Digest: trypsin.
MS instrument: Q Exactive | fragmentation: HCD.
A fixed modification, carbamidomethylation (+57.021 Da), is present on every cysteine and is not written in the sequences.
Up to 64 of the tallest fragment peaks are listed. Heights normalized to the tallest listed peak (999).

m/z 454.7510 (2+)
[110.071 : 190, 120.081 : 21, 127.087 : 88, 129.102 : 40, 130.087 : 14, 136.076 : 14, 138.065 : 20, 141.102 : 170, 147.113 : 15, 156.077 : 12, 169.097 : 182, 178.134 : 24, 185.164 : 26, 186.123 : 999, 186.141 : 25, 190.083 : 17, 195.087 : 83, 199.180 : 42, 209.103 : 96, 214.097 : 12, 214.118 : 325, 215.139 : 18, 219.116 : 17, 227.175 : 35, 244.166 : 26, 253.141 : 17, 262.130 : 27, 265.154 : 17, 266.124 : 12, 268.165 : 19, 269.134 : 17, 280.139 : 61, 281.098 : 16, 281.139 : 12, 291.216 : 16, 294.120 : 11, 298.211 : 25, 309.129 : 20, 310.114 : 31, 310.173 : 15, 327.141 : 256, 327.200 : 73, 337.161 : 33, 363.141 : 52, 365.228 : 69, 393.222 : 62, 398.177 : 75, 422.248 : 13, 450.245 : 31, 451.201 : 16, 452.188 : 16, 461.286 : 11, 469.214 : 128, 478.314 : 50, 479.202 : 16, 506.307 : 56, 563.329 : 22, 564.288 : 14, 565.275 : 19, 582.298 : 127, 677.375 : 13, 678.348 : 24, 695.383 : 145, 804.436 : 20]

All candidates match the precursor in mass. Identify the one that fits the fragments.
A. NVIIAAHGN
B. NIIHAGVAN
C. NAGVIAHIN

Candidate A. b and y ions matched in the spectrum: 8 for A, 0 for B and 0 for C.

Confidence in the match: 0.99
Marked peaks: imm H (110.07), a2 (186.12), y2 (190.08), int. HG (195.09), int. II-CO (199.18), int. AH (209.10), b2 (214.12), int. II (227.18), int. AHG (266.12), int. AAH (280.14), int. IIA (298.21), y3-H2O (309.13), y3-NH3 (310.11), b3-NH3 (310.17), y3 (327.14), b3 (327.20), int. AAHG (337.16), int. IAAH (393.22), y4 (398.18), y5-NH3 (452.19), y5 (469.21), y6-NH3 (565.28), y6 (582.30), y7 (695.38)